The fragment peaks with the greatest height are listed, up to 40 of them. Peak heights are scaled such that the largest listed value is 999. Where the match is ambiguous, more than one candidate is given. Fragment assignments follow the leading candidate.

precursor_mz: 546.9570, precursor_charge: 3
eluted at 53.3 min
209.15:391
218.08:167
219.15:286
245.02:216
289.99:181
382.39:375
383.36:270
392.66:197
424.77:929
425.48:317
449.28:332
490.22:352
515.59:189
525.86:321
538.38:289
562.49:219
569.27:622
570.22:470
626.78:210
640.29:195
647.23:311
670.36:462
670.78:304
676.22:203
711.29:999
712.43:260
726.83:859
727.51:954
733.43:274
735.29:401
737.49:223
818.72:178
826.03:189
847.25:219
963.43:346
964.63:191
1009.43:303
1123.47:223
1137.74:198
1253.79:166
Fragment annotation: 218.08 [y2], 425.48 [y7++], 525.86 [y9++], 569.27 [y10++], 626.78 [y11++], 670.36 [y12++], 676.22 [b7], 711.29 [b13++], 726.83 [y13++], 735.29 [y6], 963.43 [y8], 964.63 [y8 isotope], 1137.74 [y10]
Best candidate: SVLSDSSLDKEFIAK
Conf.: 99%
Runners-up: nothing close
Molecular formula: C72H119N17O26; Calculated monoisotopic mass: 1637.8512 Da; Precursor mass error: -1.2 ppm; Share of listed intensity explained: 38%; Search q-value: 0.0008; Measured neutral mass: 1637.849 Da; Specificity: one end was not made by the enzyme

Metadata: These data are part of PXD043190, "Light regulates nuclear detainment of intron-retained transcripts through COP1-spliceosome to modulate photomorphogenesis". The sample was sourced from Arabidopsis thaliana. The sample: genotype: DCS5 overexpression (YFP tag); treatment: immunoprecipitation bait DCS5 (YFP tag). Proteolysis was carried out with trypsin. The measurements used Orbitrap Fusion as the mass spectrometer and HCD for fragmentation. Fragment tolerance: 0.5 m/z.